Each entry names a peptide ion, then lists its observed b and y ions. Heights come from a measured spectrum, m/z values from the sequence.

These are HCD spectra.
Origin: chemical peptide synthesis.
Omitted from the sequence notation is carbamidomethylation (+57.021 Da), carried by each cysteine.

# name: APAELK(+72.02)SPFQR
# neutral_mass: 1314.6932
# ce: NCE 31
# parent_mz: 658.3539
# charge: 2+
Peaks
- (169.097,100) (b2)
- (175.119,52) (y1)
- (240.134,23) (b3)
- (303.178,18) (y2)
- (369.177,48) (b4)
- (417.727,1) (y6++)
- (433.735,3) (b8++)
- (482.261,22) (b5)
- (538.790,3) (y8++)
- (547.299,55) (y4)
- (571.298,5) (b10++)
- (622.835,59) (y10++)
- (634.331,82) (y5)
- (682.377,5) (b6)
- (769.409,4) (b7)
- (834.447,91) (y6)
- (947.531,49) (y7)
- (1076.573,51) (y8)
- (1141.589,1) (b10)
- (1147.611,54) (y9)
- (1244.663,2) (y10)
$$$$

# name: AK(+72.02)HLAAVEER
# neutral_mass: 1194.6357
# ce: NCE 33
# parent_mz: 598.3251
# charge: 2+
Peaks
- (175.119,18) (y1)
- (272.160,14) (b2)
- (304.162,26) (y2)
- (382.227,1) (b7++)
- (394.219,1) (y7++)
- (409.219,48) (b3)
- (433.204,6) (y3)
- (462.749,61) (y8++)
- (522.303,12) (b4)
- (532.273,8) (y4)
- (562.807,13) (y9++)
- (593.341,8) (b5)
- (603.310,28) (y5)
- (664.378,5) (b6)
- (674.347,100) (y6)
- (763.446,3) (b7)
- (787.431,90) (y7)
- (892.489,2) (b8)
- (924.490,72) (y8)
- (1021.531,1) (b9)
- (1124.606,1) (y9)
$$$$

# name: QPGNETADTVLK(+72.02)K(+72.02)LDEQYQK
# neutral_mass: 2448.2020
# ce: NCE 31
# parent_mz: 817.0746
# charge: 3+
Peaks
- (147.113,23) (y1)
- (226.119,10) (b2)
- (275.171,7) (y2)
- (438.235,14) (y3)
- (566.293,3) (y4)
- (698.310,10) (b7)
- (810.363,12) (y6)
- (813.337,5) (b8)
- (914.385,7) (b9)
- (923.447,18) (y7)
- (942.465,3) (b16++)
- (962.499,100) (y15++)
- (1013.453,4) (b10)
- (1123.563,16) (y8)
- (1126.537,3) (b11)
- (1323.679,8) (y9)
- (1326.654,7) (b12)
- (1436.763,3) (y10)
$$$$

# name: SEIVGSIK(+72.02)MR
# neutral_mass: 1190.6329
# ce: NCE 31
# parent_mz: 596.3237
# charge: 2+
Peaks
- (175.119,67) (y1)
- (217.082,100) (b2)
- (306.159,8) (y2)
- (330.166,68) (b3)
- (353.699,8) (y5++)
- (429.234,5) (b4)
- (506.276,4) (y3)
- (509.268,1) (b9++)
- (573.288,5) (b6)
- (619.360,16) (y4)
- (686.372,4) (b7)
- (706.392,22) (y5)
- (763.413,86) (y6)
- (862.482,61) (y7)
- (975.566,10) (y8)
- (1104.608,1) (y9)
$$$$